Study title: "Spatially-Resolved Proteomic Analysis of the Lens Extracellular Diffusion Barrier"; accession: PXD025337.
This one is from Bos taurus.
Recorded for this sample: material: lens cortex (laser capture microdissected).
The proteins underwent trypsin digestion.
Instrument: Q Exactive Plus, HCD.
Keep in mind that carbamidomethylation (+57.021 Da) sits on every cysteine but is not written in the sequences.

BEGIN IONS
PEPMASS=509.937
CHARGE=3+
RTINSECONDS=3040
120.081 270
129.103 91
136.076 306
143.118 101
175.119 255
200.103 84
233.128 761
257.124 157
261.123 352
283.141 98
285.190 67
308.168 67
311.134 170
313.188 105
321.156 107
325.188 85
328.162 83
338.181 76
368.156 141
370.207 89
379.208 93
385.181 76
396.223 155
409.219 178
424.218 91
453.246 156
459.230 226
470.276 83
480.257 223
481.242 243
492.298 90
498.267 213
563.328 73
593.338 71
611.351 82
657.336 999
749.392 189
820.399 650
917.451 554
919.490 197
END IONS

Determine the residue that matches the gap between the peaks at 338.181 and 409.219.
The peaks are 71.038 apart, matching alanine (A) with residue mass 71.037.

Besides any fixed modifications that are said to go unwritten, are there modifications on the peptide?
Modifications to report: none.

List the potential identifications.
QGAAIGIPYFTAYR, 0.99

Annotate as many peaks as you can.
[(657.34, "y5"), (233.13, "int. PY-CO"), (820.40, "y6"), (917.45, "y7"), (261.12, "int. PY"), (136.08, "Y immonium"), (120.08, "F immonium"), (175.12, "y1"), (481.24, "b6-NH3"), (459.23, "y7^2"), (480.26, "b6-H2O"), (498.27, "b6"), (409.22, "y3"), (311.13, "b4-NH3"), (257.12, "b3"), (321.16, "y2-NH3"), (313.19, "int. GAAI"), (424.22, "b5-NH3"), (200.10, "int. GAA"), (470.28, "a6"), (328.16, "b4"), (611.35, "b7"), (338.18, "y2"), (593.34, "b7-H2O")]

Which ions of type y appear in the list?
y1, y2, y3, y5, y6 and y7.